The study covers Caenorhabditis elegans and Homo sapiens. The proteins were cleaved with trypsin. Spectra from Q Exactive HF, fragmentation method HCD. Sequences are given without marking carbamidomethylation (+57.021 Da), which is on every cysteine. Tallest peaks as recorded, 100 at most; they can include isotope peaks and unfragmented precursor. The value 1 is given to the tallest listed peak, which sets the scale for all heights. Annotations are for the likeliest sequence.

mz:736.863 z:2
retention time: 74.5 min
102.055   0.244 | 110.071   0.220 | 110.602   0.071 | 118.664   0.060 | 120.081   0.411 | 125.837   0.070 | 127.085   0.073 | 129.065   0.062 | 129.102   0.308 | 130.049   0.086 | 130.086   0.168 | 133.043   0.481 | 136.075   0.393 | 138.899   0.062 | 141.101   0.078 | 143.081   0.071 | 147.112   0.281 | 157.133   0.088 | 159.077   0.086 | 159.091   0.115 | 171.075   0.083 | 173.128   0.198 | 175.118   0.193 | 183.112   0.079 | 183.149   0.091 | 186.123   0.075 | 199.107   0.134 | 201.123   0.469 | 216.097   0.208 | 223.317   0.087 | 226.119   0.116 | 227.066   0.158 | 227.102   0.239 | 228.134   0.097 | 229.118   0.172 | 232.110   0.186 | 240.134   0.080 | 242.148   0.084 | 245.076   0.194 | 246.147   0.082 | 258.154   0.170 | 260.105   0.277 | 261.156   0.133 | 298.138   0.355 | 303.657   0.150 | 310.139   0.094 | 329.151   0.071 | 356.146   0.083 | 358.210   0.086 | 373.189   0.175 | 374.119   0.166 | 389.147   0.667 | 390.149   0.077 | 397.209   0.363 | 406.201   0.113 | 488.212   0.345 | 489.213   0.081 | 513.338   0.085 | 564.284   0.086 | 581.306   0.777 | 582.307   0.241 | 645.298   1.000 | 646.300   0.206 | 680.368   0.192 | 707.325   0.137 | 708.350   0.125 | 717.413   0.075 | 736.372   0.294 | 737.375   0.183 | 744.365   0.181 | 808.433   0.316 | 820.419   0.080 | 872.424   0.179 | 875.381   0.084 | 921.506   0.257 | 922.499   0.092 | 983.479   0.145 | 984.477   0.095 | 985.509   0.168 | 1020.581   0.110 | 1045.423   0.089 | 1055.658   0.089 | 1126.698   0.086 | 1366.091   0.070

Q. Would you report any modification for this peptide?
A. Yes, modified as follows: oxidation on M11.

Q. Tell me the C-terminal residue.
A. It is arginine (R).

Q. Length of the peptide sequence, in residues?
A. The peptide is 12 residues long.

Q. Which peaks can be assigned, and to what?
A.
175.118: y1
645.298: y5
744.365: y6
872.424: y7
985.509: y8
229.118: b2
389.147: b3
488.212: b4
258.154: y2-CH4SO
680.368: y6-CH4SO
921.506: y8-CH4SO
1020.581: y9-CH4SO
201.123: a2
373.189: int. ICV
102.055: immonium E
133.043: immonium C(cam)
390.149: b3 M+1
489.213: b4 M+1
646.300: y5 M+1

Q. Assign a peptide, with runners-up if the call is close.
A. DICVIQVPPEM(ox)R (99%)

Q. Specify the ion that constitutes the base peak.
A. The signal at m/z 645.298 is annotated y5: the last 5 residues (PPEMR), charge 1+.

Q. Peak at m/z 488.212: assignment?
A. The peak at m/z 488.212 is the ion b4, which here means the first 4 residues (DICV), charge 1+.

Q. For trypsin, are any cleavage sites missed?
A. No missed sites.

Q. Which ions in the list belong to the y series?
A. y1, y5, y6, y7 and y8.